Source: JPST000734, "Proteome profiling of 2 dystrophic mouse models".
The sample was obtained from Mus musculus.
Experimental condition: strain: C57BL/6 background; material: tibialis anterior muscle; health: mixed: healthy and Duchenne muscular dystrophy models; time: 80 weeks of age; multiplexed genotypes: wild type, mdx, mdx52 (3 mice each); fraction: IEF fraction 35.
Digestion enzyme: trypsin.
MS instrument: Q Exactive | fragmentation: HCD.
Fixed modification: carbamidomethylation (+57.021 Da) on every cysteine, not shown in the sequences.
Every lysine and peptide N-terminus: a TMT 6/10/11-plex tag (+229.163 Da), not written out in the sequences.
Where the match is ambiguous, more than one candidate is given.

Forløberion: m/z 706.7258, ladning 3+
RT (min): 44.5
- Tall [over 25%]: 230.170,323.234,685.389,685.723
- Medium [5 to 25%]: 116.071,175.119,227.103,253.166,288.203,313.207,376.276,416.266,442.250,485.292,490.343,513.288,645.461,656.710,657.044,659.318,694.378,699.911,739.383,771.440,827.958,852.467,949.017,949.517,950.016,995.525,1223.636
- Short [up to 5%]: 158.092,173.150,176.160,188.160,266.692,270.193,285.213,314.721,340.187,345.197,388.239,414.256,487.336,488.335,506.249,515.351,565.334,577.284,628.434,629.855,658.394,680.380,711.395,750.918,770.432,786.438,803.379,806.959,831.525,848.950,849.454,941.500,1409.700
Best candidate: M[Oxidation]EAPEIE[Methyl]LDADLRK
Reliability: 70%
Close rivals: M[Oxidation]EAPEIELD[Methyl]ADLRK (confidence 15%); anything else (confidence 15%)
Protein: Titin (Ttn, A2ASS6) | Species: Mus musculus | Neutral mass: 2117.156 Da
Fragment ions (best match): 230.170 [whole tag]; 266.692 [y_2 2+]; 314.721 [y_3-NH3 2+]; 323.234 [y_3 2+]; 340.187 [internal-PEI]; 376.276 [y_1]; 416.266 [y_5 2+]; 442.250 [b_2-CH4SO]; 506.249 [b_2]; 513.288 [b_3-CH4SO]; 515.351 [y_2-NH3]; 577.284 [b_3]; 628.434 [y_3-NH3]; 645.461 [y_3]; 658.394 [y_9 2+]; 685.389 [prec-CH4SO 3+]; 685.723 [prec-CH4SO 3+ 13C]; 739.383 [b_5-CH4SO]; 771.440 [y_11 2+]; 803.379 [b_5]; 806.959 [y_12 2+]; 831.525 [y_5]; 852.467 [b_6-CH4SO]; 995.525 [b_7-CH4SO]; 1223.636 [b_9-CH4SO]; 1409.700 [b_11-CH4SO]